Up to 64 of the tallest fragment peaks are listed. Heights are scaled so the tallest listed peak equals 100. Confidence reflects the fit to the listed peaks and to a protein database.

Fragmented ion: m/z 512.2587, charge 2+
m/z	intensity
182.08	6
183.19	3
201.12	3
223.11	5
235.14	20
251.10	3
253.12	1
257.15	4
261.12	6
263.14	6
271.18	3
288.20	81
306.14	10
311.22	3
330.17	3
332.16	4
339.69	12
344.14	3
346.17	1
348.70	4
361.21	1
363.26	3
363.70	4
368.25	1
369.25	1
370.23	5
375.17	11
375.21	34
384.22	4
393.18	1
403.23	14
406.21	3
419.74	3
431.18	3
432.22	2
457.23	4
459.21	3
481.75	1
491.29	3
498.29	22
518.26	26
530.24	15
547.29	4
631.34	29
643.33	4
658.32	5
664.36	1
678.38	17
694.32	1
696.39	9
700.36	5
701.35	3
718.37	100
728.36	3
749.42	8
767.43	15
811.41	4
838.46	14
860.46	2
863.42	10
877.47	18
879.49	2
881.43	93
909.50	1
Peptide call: [Carbamyl]-VYSLDDIR (confident, 99%)
Mods: carbamylation on the N-terminus; Molecular formula: C44H70N12O16; Mass error: -0.4 ppm; Protein: DNA replication licensing factor MCM6 (MCM6, Q14566); Organism: Homo sapiens; Observed mass: 1022.503 Da; Stretches of unproven order: I7-R8
Labelled peaks:
182.08	6	?
183.19	3	?
201.12	3	internal SL
223.11	5	internal YS-CO
235.14	20	?
251.10	3	internal YS
253.12	1	?
257.15	4	?
261.12	6	?
263.14	6	?
271.18	3	y2-NH3
288.20	81	y2
306.14	10	b2
311.22	3	?
330.17	3	?
332.16	4	?
339.69	12	?
344.14	3	internal LDD
346.17	1	?
348.70	4	?
361.21	1	?
363.26	3	?
363.70	4	?
368.25	1	?
369.25	1	?
370.23	5	?
375.17	11	b3-H2O
375.21	34	?
384.22	4	?
393.18	1	b3
403.23	14	y3
406.21	3	?
419.74	3	?
431.18	3	internal SLDD
432.22	2	y7-H2O^2
457.23	4	internal LDDI
459.21	3	?
481.75	1	?
491.29	3	?
498.29	22	?
518.26	26	y4
530.24	15	?
547.29	4	?
631.34	29	y5
643.33	4	?
658.32	5	?
664.36	1	?
678.38	17	?
694.32	1	?
696.39	9	?
700.36	5	y6-H2O
701.35	3	y6-NH3
718.37	100	y6
728.36	3	?
749.42	8	?
767.43	15	?
811.41	4	?
838.46	14	?
860.46	2	?
863.42	10	y7-H2O
877.47	18	?
879.49	2	?
881.43	93	y7
909.50	1	?

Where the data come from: In terms of species, the sample is from Homo sapiens. Sample conditions: strain: BT-474; material: cultured breast cancer cells; extract: full proteome, hydrophilic strong anion exchange fractionation; fraction: 16. Cleaved with trypsin. Dissociation method: HCD.